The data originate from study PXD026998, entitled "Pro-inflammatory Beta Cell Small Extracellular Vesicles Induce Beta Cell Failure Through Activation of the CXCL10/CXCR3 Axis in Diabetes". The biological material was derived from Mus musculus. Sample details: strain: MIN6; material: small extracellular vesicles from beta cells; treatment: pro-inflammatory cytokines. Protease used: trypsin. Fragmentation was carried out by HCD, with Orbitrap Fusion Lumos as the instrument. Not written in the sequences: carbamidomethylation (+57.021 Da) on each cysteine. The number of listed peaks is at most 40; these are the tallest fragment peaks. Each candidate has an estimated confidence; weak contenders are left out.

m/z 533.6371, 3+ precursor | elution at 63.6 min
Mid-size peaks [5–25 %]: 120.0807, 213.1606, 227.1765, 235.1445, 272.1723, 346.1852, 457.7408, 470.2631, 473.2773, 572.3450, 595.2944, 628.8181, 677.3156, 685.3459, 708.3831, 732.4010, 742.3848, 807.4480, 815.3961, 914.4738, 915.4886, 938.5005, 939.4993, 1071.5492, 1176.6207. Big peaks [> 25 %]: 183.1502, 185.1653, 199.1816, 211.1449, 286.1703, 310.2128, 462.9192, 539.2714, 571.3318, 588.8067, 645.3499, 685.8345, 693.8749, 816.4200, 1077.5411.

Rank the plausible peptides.
LVPLVYVEDPKGNR (confident, 99%)

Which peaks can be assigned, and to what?
346.19 -> y3, 571.33 -> y5, 286.17 -> y5^2+, 815.40 -> y7, 914.47 -> y8, 457.74 -> y8^2+, 1077.54 -> y9, 539.27 -> y9^2+, 588.81 -> y10^2+, 645.35 -> y11^2+, 693.87 -> y12^2+, 462.92 -> y12^3+, 213.16 -> b2, 310.21 -> b3, 185.17 -> a2, 183.15 -> int PL-28, 211.14 -> int PL, 473.28 -> int PLVY, 572.35 -> int PLVYV